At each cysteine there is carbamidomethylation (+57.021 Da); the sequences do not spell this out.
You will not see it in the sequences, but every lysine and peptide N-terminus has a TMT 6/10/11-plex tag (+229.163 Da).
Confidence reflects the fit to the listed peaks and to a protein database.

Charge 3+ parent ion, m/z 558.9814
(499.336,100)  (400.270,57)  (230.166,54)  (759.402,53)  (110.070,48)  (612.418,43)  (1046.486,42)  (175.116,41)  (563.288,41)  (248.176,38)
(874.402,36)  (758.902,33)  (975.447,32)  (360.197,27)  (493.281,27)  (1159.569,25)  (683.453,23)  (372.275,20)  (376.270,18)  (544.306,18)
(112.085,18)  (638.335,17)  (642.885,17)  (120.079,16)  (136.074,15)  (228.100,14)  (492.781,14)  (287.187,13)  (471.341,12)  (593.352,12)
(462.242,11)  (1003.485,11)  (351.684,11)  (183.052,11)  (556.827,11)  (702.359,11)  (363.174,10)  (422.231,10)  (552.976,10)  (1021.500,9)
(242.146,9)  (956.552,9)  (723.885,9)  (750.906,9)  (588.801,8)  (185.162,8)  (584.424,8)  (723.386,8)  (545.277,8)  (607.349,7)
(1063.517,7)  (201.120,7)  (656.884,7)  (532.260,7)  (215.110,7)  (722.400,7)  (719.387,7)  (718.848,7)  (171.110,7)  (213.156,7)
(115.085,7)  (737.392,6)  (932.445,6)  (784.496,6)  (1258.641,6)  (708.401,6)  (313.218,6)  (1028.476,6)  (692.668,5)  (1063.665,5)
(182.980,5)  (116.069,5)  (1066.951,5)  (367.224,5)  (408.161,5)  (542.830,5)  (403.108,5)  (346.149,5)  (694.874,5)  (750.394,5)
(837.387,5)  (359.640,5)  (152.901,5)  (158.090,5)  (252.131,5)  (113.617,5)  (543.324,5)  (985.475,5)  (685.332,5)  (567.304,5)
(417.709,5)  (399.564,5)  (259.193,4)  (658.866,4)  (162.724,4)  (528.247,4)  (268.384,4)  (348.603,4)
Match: GIVIATGDRTVMGR
Confidence: 99%
Runners-up: none
Mods: only the fixed ones; Intensity explained: 59%; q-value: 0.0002; Organism: Mus musculus; Neutral mass: 1673.922 Da; Residues the ladder does not order: none
Peaks accounted for: 175.116 = y1; 363.174 = y3; 462.242 = y4; 563.288 = y5; 719.387 = y6; 360.197 = y6++; 417.709 = y7++; 1063.517 = y10; 532.260 = y10++; 588.801 = y11++; 638.335 = y12++; 694.874 = y13++; 287.187 = b1; 400.270 = b2; 499.336 = b3; 612.418 = b4; 683.453 = b5; 784.496 = b6; 956.552 = b8; 556.827 = b9++; 607.349 = b10++; 656.884 = b11++; 722.400 = b12++; 750.906 = b13++; 158.090 = y1-NH3; 215.110 = y2-NH3; 346.149 = y3-NH3; 545.277 = y5-H2O; 702.359 = y6-NH3; 351.684 = y6-NH3++; 874.402 = y8-NH3; 975.447 = y9-NH3; 1046.486 = y10-NH3; 1159.569 = y11-NH3; 1258.641 = y12-NH3; 259.193 = a1; 372.275 = a2; 471.341 = a3; 584.424 = a4; 552.976 = p-H2O+++; 185.162 = IV-CO internal; 201.120 = TV internal; 213.156 = IV internal; 112.085 = immonium R-NH3; 230.166 = tag ion

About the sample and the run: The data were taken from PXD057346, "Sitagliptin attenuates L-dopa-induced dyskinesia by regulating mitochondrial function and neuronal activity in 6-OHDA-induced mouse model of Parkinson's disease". The sample material stems from Mus musculus. Conditions of this sample: run type: fraction series; material: striatum; mixed conditions: vehicle + L-dopa and sitagliptin + L-dopa; fraction: fraction 11. Proteins were cut into peptides with trypsin. Spectra from Orbitrap Exploris 240, fragmentation method HCD.